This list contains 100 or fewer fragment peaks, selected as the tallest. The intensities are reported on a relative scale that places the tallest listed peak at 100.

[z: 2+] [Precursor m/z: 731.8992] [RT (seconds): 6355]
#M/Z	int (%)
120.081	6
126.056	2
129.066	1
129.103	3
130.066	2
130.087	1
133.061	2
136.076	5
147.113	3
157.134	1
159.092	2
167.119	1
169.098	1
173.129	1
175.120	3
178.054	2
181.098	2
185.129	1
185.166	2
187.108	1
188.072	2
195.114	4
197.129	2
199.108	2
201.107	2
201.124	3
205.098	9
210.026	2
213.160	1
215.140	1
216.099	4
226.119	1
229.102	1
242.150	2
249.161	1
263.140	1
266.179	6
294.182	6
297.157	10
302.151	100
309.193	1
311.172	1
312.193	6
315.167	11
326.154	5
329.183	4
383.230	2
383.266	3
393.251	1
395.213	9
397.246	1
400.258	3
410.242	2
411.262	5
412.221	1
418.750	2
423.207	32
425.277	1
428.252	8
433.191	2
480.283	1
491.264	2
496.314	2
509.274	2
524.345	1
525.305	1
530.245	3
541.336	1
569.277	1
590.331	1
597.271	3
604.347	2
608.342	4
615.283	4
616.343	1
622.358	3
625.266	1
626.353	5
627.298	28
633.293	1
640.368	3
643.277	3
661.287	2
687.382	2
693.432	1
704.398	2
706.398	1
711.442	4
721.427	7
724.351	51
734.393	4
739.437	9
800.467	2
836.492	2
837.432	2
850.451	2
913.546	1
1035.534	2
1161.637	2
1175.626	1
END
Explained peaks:
159.092 → imm(W)
167.119 → PP-CO internal
169.098 → b2-H2O
181.098 → PT-H2O internal
187.108 → b2
195.114 → PP internal
197.129 → TL-H2O internal
199.108 → PT internal
201.107 → PM-CO internal
205.098 → y1
215.140 → TL internal
216.099 → SQ internal
229.102 → PM internal
242.150 → QL internal
294.182 → LPT-H2O internal
297.157 → b3-H2O
302.151 → y2
311.172 → SQL-H2O internal
312.193 → LPT internal
315.167 → b3
326.154 → PPM internal
329.183 → SQL internal
400.258 → a4
410.242 → b4-H2O
423.207 → PPPM internal
425.277 → LPTL internal
428.252 → b4
433.191 → y3
525.305 → b5
530.245 → y4
608.342 → b6-H2O
626.353 → b6
627.298 → y5
711.442 → a7
721.427 → b7-H2O
724.351 → y6
739.437 → b7
836.492 → b8
837.432 → y7
1035.534 → y9
1161.637 → b11
Top candidate: VSQLPTLPPPMPW [0.90]
Modified residues: none
Calculated monoisotopic mass: 1461.7690 Da
Error: +10.1 ppm
Explained intensity: 72%
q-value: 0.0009
Protein: Splicing factor, arginine/serine-rich 19 (SCAF1, Q9H7N4)
Protein positions: 1078-1090
Peptide ends: one end was not made by the enzyme
Residues the ladder does not order: V1-S2

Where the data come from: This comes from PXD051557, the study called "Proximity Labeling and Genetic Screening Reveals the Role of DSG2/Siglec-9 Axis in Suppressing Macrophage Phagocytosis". The sample was obtained from Homo sapiens. Sample conditions: strain: A375 melanoma cell line; material: cells; extract: streptavidin enrichment of biotinylated proteins. The sample was digested using trypsin. How were the spectra acquired? On Q Exactive, using HCD.